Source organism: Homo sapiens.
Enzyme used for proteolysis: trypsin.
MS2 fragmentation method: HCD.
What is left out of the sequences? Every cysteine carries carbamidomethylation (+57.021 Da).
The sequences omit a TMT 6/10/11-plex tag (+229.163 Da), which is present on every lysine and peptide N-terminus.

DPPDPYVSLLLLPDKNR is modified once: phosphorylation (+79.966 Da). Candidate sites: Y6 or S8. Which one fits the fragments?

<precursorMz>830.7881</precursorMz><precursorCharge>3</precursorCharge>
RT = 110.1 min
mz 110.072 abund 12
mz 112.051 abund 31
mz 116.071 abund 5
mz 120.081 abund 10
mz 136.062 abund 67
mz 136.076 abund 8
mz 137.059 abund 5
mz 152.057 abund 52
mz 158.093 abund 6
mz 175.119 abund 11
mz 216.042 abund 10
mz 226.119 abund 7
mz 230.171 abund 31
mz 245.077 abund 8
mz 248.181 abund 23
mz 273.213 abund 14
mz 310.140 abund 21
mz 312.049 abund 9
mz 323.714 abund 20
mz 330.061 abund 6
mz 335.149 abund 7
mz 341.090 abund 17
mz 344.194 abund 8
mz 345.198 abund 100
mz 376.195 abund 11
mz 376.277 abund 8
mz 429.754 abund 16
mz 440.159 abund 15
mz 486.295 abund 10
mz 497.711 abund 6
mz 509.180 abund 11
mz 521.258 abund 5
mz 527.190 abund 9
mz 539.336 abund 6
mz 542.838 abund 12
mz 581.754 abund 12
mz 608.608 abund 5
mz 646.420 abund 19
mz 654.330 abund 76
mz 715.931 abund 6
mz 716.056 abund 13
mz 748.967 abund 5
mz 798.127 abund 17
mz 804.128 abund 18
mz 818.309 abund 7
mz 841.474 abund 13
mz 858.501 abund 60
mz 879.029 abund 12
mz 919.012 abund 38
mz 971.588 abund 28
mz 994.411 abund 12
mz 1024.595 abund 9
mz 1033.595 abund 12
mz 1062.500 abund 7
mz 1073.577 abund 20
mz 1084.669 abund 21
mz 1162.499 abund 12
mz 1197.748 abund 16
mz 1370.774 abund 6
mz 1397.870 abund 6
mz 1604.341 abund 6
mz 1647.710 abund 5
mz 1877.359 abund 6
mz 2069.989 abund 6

The signal assigned to y11^2 at 748.967, b6 at 994.411 and y10 at 1397.870 is compatible with Y6 and not with S8. The answer is Y6, corresponding to DPPDPY(ph)VSLLLLPDKNR.

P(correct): 0.99
Matched peaks:
175.119	y1 +R
646.420	y3 +KN
323.714	y3^2
858.501	y5 +PD
429.754	y5^2
971.588	y6 +L
486.295	y6^2
1084.669	y7 +L
542.838	y7^2
1197.748	y8 +L
1397.870	y10 +SL
748.967	y11^2 +V
919.012	y13^2 +PY(ph)
1073.577	y16^2 +PPD
716.056	y16^3
345.198	b1 +D
654.330	b4 +PPD
994.411	b6 +PY(ph)
158.093	y1-17
841.474	y5-17
1162.499	b8-18
798.127	precursor-98^3
310.140	int PPD
341.090	int PY(ph)
440.159	int PY(ph)V
527.190	int PY(ph)VS
136.076	imm. Y
216.042	imm. Y(ph)
230.171	tag ion